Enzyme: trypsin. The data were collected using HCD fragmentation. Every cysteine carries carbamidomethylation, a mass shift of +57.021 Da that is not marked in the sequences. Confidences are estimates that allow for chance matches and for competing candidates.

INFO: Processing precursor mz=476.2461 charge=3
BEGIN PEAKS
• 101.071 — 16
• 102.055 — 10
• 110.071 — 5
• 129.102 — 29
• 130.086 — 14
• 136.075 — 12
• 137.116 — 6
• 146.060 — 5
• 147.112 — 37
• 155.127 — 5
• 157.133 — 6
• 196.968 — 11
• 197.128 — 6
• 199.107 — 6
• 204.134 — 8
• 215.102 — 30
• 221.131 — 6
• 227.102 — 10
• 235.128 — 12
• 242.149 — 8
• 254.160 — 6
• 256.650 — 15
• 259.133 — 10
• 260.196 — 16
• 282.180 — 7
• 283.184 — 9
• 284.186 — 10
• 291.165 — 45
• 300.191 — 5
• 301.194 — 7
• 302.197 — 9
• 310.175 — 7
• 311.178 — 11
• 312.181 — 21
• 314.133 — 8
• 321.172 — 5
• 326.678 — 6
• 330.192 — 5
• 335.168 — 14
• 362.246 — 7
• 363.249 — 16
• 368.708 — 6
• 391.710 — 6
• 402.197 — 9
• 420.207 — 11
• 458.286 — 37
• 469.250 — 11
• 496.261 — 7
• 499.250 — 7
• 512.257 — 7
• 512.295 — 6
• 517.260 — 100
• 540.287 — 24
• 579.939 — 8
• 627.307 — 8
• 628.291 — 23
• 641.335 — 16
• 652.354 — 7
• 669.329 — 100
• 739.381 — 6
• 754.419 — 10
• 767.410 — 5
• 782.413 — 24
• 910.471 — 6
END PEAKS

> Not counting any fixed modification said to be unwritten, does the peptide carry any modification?
The answer is no.

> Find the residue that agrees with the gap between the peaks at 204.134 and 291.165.
Gap: 87.031 | Match: serine (S) | Residue mass: 87.032

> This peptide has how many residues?
Its length is 13 residues.

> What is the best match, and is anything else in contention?
PRNTAELQPESGK (99%)

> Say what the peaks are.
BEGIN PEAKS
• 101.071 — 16 [imm Q]
• 102.055 — 10 [imm E]
• 110.071 — 5 [?]
• 129.102 — 29 [y1-H2O+]
• 130.086 — 14 [y1-NH3+]
• 136.075 — 12 [?]
• 137.116 — 6 [?]
• 146.060 — 5 [?]
• 147.112 — 37 [y1+]
• 155.127 — 5 [?]
• 157.133 — 6 [?]
• 196.968 — 11 [?]
• 197.128 — 6 [?]
• 199.107 — 6 [int. PE-CO]
• 204.134 — 8 [y2+]
• 215.102 — 30 [?]
• 221.131 — 6 [?]
• 227.102 — 10 [int. PE]
• 235.128 — 12 [b4++]
• 242.149 — 8 [int. LQ]
• 254.160 — 6 [b2+]
• 256.650 — 15 [?]
• 259.133 — 10 [y5++]
• 260.196 — 16 [?]
• 282.180 — 7 [?]
• 283.184 — 9 [?]
• 284.186 — 10 [?]
• 291.165 — 45 [y3+]
• 300.191 — 5 [?]
• 301.194 — 7 [?]
• 302.197 — 9 [?]
• 310.175 — 7 [?]
• 311.178 — 11 [?]
• 312.181 — 21 [?]
• 314.133 — 8 [int. PES]
• 321.172 — 5 [?]
• 326.678 — 6 [?]
• 330.192 — 5 [?]
• 335.168 — 14 [b6++]
• 362.246 — 7 [?]
• 363.249 — 16 [?]
• 368.708 — 6 [?]
• 391.710 — 6 [b7++]
• 402.197 — 9 [y4-H2O+]
• 420.207 — 11 [y4+]
• 458.286 — 37 [?]
• 469.250 — 11 [b4+]
• 496.261 — 7 [?]
• 499.250 — 7 [y5-H2O+]
• 512.257 — 7 [?]
• 512.295 — 6 [a5+]
• 517.260 — 100 [y5+]
• 540.287 — 24 [b5+]
• 579.939 — 8 [?]
• 627.307 — 8 [y6-H2O+]
• 628.291 — 23 [y6-NH3+]
• 641.335 — 16 [a6+]
• 652.354 — 7 [?]
• 669.329 — 100 [b6+]
• 739.381 — 6 [?]
• 754.419 — 10 [a7+]
• 767.410 — 5 [?]
• 782.413 — 24 [b7+]
• 910.471 — 6 [b8+]
END PEAKS